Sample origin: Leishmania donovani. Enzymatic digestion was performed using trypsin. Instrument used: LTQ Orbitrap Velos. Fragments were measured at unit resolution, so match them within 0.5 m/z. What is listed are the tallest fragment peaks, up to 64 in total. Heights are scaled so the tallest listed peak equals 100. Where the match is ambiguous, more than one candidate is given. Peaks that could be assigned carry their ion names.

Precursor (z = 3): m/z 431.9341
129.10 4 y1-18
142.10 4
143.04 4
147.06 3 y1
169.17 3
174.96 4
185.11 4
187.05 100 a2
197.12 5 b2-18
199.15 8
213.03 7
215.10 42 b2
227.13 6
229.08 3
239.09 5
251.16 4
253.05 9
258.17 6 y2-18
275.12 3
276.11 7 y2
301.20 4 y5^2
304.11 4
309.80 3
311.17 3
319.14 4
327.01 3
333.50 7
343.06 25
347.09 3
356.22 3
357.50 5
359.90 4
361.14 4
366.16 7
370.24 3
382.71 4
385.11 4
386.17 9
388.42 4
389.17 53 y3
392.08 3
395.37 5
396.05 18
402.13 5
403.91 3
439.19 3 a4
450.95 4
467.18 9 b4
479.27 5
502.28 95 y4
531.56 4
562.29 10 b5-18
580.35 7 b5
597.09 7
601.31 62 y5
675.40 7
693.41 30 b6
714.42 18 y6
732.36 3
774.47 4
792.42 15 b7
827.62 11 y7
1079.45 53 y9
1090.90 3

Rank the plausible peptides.
1. TLDHLLVLLEK (confident)

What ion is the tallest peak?
What appears at m/z 187.05 is a2, namely the first 2 residues (TL), charge 1+, minus CO.